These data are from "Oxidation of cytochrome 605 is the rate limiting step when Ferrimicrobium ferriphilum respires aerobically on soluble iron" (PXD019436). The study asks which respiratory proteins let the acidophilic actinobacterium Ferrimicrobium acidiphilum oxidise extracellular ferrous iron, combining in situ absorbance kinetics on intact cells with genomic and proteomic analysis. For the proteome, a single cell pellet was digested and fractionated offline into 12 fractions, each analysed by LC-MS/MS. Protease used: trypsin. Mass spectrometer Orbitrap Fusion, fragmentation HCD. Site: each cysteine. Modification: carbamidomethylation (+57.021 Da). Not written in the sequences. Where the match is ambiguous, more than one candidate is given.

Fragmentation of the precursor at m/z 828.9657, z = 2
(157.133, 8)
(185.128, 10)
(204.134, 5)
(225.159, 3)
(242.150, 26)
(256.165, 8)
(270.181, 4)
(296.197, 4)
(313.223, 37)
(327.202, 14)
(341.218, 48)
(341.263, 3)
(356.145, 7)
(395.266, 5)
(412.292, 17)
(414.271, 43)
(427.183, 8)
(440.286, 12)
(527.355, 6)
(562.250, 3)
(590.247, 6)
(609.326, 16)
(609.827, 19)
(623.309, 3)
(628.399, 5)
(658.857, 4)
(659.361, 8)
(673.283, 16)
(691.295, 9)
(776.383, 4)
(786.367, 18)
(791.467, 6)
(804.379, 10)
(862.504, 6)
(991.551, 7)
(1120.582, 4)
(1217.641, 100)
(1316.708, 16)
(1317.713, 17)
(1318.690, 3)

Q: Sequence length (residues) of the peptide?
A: Its length is 16 residues.

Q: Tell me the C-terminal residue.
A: Lysine [K].

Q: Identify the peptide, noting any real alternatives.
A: ALGVVPEEAYTIPLGK (99%)

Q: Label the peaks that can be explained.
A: [(157.133, "a2"), (185.128, "b2"), (204.134, "y2"), (242.150, "b3"), (256.165, "internal GVV"), (270.181, "internal LGV"), (296.197, "internal VVP"), (313.223, "a4"), (341.218, "b4"), (356.145, "internal PEE"), (412.292, "a5"), (414.271, "y4"), (427.183, "internal PEEA"), (440.286, "b5"), (527.355, "y5"), (590.247, "internal PEEAY"), (609.326, "y11++"), (609.827, "y11++ M+1"), (628.399, "y6"), (658.857, "y12++"), (691.295, "internal PEEAYT"), (791.467, "y7"), (862.504, "y8"), (991.551, "y9"), (1120.582, "y10"), (1217.641, "y11"), (1316.708, "y12"), (1317.713, "y12 M+1")]

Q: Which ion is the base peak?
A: The ion y11 accounts for m/z 1217.641: the last 11 residues (PEEAYTIPLGK), charge 1+.

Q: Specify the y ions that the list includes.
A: y2, y4, y5, y6, y7, y8, y9, y10, y11 and y12.

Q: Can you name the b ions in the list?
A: b2, b3, b4 and b5.

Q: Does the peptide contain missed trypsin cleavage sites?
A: None were missed.